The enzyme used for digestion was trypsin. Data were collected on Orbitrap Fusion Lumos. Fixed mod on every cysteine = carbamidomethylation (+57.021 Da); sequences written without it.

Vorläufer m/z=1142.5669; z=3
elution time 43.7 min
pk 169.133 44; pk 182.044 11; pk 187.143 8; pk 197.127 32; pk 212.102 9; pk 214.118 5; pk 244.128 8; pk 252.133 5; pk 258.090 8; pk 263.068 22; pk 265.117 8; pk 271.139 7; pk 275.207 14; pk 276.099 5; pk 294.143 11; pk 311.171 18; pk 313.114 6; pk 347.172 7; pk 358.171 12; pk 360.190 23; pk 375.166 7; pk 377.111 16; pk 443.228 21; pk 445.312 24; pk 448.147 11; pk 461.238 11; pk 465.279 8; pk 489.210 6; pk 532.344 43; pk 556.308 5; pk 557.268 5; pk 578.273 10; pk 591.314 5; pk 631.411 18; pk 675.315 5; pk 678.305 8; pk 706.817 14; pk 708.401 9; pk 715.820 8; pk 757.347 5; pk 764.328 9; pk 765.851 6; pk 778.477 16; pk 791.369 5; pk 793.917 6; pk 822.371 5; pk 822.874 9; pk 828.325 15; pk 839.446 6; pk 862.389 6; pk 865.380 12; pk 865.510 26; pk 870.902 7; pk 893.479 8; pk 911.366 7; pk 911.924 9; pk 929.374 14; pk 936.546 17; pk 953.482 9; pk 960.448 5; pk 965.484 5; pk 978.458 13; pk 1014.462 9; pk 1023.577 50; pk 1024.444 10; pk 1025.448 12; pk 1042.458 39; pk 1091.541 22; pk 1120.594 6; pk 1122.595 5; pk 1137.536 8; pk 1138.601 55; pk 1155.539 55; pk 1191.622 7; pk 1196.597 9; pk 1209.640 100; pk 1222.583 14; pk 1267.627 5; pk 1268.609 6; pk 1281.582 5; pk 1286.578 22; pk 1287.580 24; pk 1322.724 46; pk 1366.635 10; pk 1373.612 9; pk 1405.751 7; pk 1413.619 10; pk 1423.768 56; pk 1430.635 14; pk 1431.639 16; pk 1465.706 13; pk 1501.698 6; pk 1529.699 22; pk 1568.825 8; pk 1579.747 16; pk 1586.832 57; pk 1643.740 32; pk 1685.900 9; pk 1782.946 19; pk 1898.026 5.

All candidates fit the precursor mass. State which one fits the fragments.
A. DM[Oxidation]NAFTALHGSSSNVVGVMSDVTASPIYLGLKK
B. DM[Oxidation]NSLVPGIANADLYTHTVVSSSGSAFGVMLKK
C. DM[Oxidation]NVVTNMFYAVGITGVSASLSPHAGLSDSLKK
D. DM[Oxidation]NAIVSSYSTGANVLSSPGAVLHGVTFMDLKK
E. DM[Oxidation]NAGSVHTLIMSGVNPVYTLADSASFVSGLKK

E

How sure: 0.99
Ions assigned:
1209.640  y12
1586.832  y15
1423.768  y14
1138.601  y11
1155.539  b11
1023.577  y10
1322.724  y13
169.133  internal PV-CO
532.344  y5
1042.458  b10
197.127  internal PV
1643.740  b16
865.510  y8
1287.580  b12 M+1
445.312  y4
360.190  internal PVY
1091.541  b11-CH4SO
263.068  b2
1529.699  b15
1286.578  b12
1782.946  y17
631.411  y6
311.171  internal VNP
936.546  y9
1579.747  b16-CH4SO
377.111  b3
778.477  y7
1431.639  b14 M+1
828.325  b8
275.207  y2
1222.583  b12-CH4SO
929.374  b9
1430.635  b14
706.817  b14-H2O(2+)
978.458  b10-CH4SO
1465.706  b15-CH4SO
358.171  internal SGVN
865.380  b9-CH4SO
1025.448  b10-H2O M+1
461.238  internal PVYT
448.147  b4
578.273  b11(2+)
1024.444  b10-H2O
1366.635  b14-CH4SO
1373.612  b13
1014.462  a10
212.102  internal NP
822.874  b16(2+) M+1
911.924  b18-NH3(2+)
1685.900  y16
764.328  b8-CH4SO
715.820  b14(2+)
265.117  internal YT
465.279  internal HTLI
1137.536  b11-H2O
244.128  internal GSV
1568.825  y15-H2O
258.090  internal MSG-H2O
678.305  b13-H2O(2+)
1191.622  y12-H2O
1405.751  y14-H2O
375.166  internal MSGV
911.366  b9-H2O
870.902  b17(2+)
271.139  internal GVN
862.389  b17-NH3(2+)
1501.698  a15
313.114  b3-CH4SO
793.917  y15(2+)
1120.594  y11-H2O
276.099  internal MSG
822.371  b16(2+)
214.118  internal VN